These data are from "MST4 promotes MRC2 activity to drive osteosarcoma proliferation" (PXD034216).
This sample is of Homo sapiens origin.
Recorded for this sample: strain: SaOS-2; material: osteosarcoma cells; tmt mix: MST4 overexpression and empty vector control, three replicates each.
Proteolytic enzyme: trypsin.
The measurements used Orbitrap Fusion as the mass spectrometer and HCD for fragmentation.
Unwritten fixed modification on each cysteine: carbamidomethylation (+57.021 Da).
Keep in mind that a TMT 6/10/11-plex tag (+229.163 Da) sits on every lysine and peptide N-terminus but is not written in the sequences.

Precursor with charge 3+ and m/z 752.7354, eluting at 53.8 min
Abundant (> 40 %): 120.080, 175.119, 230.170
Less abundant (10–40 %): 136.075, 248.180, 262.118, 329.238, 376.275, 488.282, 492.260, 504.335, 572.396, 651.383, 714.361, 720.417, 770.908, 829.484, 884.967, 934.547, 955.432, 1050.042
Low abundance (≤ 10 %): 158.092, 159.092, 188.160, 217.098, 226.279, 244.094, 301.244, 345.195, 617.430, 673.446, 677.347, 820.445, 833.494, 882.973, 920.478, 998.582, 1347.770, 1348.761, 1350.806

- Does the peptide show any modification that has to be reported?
  No modification to report.

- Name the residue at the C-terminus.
  Arginine (R).

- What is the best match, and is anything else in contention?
  FDGAGYDKDLVEALER, probability 0.99

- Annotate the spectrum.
  230.170 -> whole tag | 120.080 -> immonium F | 175.119 -> y1 | 829.484 -> y7 | 136.075 -> immonium Y | 714.361 -> b9++ | 492.260 -> b2 | 651.383 -> y9++ | 488.282 -> y4 | 884.967 -> b12++ | 955.432 -> b7 | 770.908 -> b10++ | 882.973 -> y14++ | 158.092 -> y1-NH3 | 677.347 -> b5 | 820.445 -> b11++ | 920.478 -> b13++ | 244.094 -> internal DGA

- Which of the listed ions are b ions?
  b2, b5, b7, b9, b10, b11, b12 and b13.

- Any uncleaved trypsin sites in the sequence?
  Yes: after K8 (1 in all).

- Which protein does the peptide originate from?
  Katanin p60 ATPase-containing subunit A-like 1 (KATNAL1, Q9BW62), residues 181 to 196.

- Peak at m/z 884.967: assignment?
  m/z 884.967 corresponds to b12++, i.e. the first 12 residues (FDGAGYDKDLVE), charge 2+.